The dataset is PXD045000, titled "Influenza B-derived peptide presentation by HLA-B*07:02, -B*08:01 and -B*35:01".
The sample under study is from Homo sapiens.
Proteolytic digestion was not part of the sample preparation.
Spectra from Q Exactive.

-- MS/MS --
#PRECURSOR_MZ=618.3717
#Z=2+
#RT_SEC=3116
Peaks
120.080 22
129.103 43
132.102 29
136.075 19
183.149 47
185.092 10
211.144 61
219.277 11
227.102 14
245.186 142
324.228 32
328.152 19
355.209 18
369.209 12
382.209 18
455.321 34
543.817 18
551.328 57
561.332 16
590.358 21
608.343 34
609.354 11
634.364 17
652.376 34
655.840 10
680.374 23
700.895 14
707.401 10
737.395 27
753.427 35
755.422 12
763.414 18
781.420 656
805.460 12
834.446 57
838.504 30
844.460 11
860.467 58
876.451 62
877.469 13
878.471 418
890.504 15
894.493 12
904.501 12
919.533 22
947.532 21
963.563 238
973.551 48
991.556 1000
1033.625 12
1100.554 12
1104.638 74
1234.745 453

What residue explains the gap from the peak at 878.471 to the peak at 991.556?
The distance between the peaks is 113.085, which fits the residue mass of leucine or isoleucine (L/I), 113.084.

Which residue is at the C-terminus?
Leucine or isoleucine (L/I).

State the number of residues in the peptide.
11 residues long.

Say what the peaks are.
132.10 y1 +L; 245.19 y2 +L; 455.32 y4 +PL; 355.21 b3 +TPR; 551.33 b5 +PV; 652.38 b6 +T; 781.42 b7 +E; 878.47 b8 +P; 991.56 b9 +L; 1104.64 b10 +L; 634.36 b6-H2O; 763.41 b7-H2O; 382.21 b7-H2O++; 860.47 b8-H2O; 973.55 b9-H2O; 543.82 b10-H2O++; 753.43 a7; 963.56 a9; 183.15 internal PL-CO; 211.14 internal PL; 227.10 internal EP; 324.23 internal PLL; 328.15 internal TEP; 680.37 internal PRPVTE

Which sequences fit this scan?
* TPRPVTEPLLL: firm, 99%